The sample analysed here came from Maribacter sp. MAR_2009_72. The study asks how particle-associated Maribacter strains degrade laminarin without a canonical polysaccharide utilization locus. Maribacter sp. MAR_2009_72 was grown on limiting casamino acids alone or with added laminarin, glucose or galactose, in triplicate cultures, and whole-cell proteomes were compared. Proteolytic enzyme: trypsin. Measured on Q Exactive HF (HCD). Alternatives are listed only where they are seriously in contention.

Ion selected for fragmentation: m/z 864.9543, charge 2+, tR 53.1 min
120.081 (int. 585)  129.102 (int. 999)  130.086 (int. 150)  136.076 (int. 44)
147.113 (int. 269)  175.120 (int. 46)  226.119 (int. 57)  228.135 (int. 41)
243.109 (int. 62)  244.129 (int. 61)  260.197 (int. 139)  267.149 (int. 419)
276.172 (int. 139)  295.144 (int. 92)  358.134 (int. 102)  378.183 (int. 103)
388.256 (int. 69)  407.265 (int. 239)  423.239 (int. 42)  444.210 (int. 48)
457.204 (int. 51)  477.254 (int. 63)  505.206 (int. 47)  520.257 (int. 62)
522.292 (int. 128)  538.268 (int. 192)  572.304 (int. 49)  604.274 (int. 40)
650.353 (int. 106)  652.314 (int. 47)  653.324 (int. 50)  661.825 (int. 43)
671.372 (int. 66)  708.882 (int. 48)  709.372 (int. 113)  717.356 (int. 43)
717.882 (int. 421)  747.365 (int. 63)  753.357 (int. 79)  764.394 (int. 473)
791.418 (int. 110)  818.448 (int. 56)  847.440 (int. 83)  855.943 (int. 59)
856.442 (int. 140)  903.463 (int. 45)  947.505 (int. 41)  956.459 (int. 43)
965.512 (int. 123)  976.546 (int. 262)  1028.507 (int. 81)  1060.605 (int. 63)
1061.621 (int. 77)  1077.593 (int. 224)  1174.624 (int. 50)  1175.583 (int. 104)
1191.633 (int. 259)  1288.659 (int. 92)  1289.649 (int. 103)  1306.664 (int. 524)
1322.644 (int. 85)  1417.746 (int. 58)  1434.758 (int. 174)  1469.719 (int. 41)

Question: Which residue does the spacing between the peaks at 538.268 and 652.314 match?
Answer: Gap of 114.046 observed, consistent with residue mass 114.043 for asparagine (N).

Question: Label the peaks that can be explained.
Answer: 120.081: imm F, 129.102: y1-H2O, 130.086: y1-NH3, 147.113: y1, 243.109: NQ internal, 244.129: KD internal, 260.197: y2, 267.149: a2, 276.172: FK internal, 295.144: b2, 358.134: NQD internal, 407.265: y3, 423.239: b3, 444.210: DNTL internal, 457.204: VNQD internal, 505.206: NQDF internal, 520.257: b4-H2O, 522.292: y4, 538.268: b4, 650.353: y5, 652.314: b5, 661.825: b11++, 708.882: y12-H2O++, 709.372: y12-NH3++, 717.882: y12++, 747.365: y6-NH3, 753.357: b6, 764.394: y6, 791.418: y13++, 855.943: precursor-H2O++, 856.442: precursor-NH3++, 947.505: b8-H2O, 965.512: b8, 976.546: y8, 1077.593: y9, 1191.633: y10, 1288.659: y11-H2O, 1289.649: y11-NH3, 1306.664: y11, 1322.644: b11, 1434.758: y12, 1469.719: b12

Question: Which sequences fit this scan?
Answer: FFKDNTLVNQDFIK (0.99)

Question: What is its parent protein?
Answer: Elongation factor Ts (tsf, A0ABY0USL9, Maribacter dokdonensis), residues 233 to 246; the same sequence is also encoded elsewhere (other genes: 1).

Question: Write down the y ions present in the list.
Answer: y1, y2, y3, y4, y5, y6, y8, y9, y10, y11, y12 and y13.

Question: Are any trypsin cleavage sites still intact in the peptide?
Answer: Count: 1. Location: after K3.

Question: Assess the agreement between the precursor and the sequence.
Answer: Using the theoretical m/z of 864.9514, one obtains an error of +3.3 ppm.